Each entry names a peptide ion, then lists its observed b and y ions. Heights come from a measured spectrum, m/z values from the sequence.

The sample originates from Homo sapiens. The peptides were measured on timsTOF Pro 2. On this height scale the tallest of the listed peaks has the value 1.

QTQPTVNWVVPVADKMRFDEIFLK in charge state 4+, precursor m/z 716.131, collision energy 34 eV
407.2653	0.486 y3
455.2249	0.425 b4
556.2726	0.406 b5
655.3409	0.575 b6
663.8655	0.196 y10^2
756.8976	0.374 y12^2
769.3839	0.323 b7
806.4318	0.710 y13^2
854.9582	1.000 y14^2
904.4924	0.827 y15^2
954.0266	0.691 y16^2
955.4632	0.397 b8
1047.0663	0.425 y17^2
1054.5316	0.365 b9
1104.0878	0.649 y18^2

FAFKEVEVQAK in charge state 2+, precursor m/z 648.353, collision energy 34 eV
366.1812	0.506 b3
445.2769	0.227 y4
574.3195	0.274 y5
623.3188	0.231 b5
673.3879	1.000 y6
722.3872	0.161 b6
802.4305	0.412 y7
851.4298	0.329 b7
930.5255	0.235 y8
950.4982	0.310 b8
1077.5939	0.133 y9
1078.5568	0.231 b9
1148.6310	0.173 y10
1149.5939	0.294 b10

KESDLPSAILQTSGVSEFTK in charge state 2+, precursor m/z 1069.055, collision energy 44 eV
248.1605	0.952 y2
573.2878	1.000 b5
611.3035	0.705 y5
828.4098	0.095 b8
955.4731	0.667 y9
1083.5317	0.448 y10
1380.7369	0.343 y13

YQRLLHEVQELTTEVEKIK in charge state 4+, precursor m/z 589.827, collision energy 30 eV
292.1292	0.120 b2
373.2263	0.091 y6^2
388.2918	0.110 y3
406.2323	0.114 b6^2
423.7502	0.349 y7^2
448.2303	0.102 b3
470.7536	0.119 b7^2
474.2740	0.082 y8^2
517.3344	0.270 y4
520.2878	0.250 b8^2
530.8160	0.090 y9^2
561.3143	0.086 b4
584.3171	0.260 b9^2
616.4028	0.227 y5
648.8384	1.000 b10^2
659.3666	0.111 y11^2
674.3984	0.159 b5
705.3804	0.102 b11^2
708.9009	0.097 y12^2
745.4454	0.287 y6
755.9042	0.096 b12^2
773.4222	0.218 y13^2
806.4281	0.091 b13^2
811.4573	0.202 b6
841.9516	0.111 y14^2
846.4931	0.317 y7
870.9494	0.137 b14^2
920.4836	0.099 b15^2
940.4999	0.092 b7
947.5408	0.166 y8
985.0049	0.129 b16^2
1039.5684	0.098 b8
1049.0524	0.062 b17^2
1060.6249	0.044 y9
1167.6270	0.115 b9
1296.6696	0.024 b10